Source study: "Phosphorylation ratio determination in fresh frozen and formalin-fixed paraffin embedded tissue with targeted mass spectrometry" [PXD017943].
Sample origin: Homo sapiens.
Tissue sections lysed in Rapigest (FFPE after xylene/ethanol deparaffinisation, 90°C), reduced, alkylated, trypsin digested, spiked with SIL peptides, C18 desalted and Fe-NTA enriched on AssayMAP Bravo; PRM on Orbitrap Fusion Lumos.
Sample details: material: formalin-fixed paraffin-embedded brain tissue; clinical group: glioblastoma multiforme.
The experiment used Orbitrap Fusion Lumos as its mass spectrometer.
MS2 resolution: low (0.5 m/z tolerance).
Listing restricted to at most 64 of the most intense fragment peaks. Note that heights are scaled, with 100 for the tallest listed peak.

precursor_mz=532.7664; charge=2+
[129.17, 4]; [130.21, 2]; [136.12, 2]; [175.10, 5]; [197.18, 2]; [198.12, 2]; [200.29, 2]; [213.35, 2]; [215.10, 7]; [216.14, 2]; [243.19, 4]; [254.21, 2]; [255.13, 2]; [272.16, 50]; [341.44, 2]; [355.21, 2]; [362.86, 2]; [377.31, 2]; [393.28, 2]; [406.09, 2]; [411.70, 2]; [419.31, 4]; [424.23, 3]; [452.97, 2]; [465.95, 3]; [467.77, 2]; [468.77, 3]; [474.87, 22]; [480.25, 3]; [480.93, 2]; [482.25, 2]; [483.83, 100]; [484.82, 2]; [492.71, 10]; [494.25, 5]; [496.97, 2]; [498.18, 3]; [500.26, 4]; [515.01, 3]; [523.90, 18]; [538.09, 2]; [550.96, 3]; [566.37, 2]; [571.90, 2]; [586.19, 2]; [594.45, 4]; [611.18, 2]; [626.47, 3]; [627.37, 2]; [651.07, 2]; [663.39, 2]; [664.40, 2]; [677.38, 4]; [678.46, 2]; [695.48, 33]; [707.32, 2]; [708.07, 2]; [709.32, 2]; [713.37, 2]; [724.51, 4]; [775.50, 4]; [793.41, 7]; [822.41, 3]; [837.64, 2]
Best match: ASLTRS(+79.97)PPR
Reliability: 0.30
Not ruled out: PRTTAS(+79.97)VPR - 0.15; AS(+79.97)LTRSPPR - 0.10; ASLT(+79.97)RSPPR - 0.10
Neutral mass: 1063.518 Da
What each peak is under the best match:
[129.17, 4] <?>; [130.21, 2] <?>; [136.12, 2] <?>; [175.10, 5] <y1>; [197.18, 2] <?>; [198.12, 2] <?>; [200.29, 2] <?>; [213.35, 2] <?>; [215.10, 7] <?>; [216.14, 2] <?>; [243.19, 4] <?>; [254.21, 2] <?>; [255.13, 2] <?>; [272.16, 50] <y2 or b3>; [341.44, 2] <?>; [355.21, 2] <b4-H2O>; [362.86, 2] <?>; [377.31, 2] <?>; [393.28, 2] <?>; [406.09, 2] <?>; [411.70, 2] <?>; [419.31, 4] <?>; [424.23, 3] <?>; [452.97, 2] <?>; [465.95, 3] <?>; [467.77, 2] <?>; [468.77, 3] <?>; [474.87, 22] <?>; [480.25, 3] <?>; [480.93, 2] <?>; [482.25, 2] <?>; [483.83, 100] <prec-H3PO4(2+)>; [484.82, 2] <?>; [492.71, 10] <?>; [494.25, 5] <?>; [496.97, 2] <?>; [498.18, 3] <?>; [500.26, 4] <?>; [515.01, 3] <?>; [523.90, 18] <prec-H2O(2+)>; [538.09, 2] <?>; [550.96, 3] <?>; [566.37, 2] <?>; [571.90, 2] <?>; [586.19, 2] <?>; [594.45, 4] <y5-H3PO4>; [611.18, 2] <?>; [626.47, 3] <?>; [627.37, 2] <?>; [651.07, 2] <?>; [663.39, 2] <?>; [664.40, 2] <?>; [677.38, 4] <?>; [678.46, 2] <?>; [695.48, 33] <y6-H3PO4 or b7-H3PO4>; [707.32, 2] <?>; [708.07, 2] <?>; [709.32, 2] <?>; [713.37, 2] <?>; [724.51, 4] <?>; [775.50, 4] <?>; [793.41, 7] <?>; [822.41, 3] <?>; [837.64, 2] <?>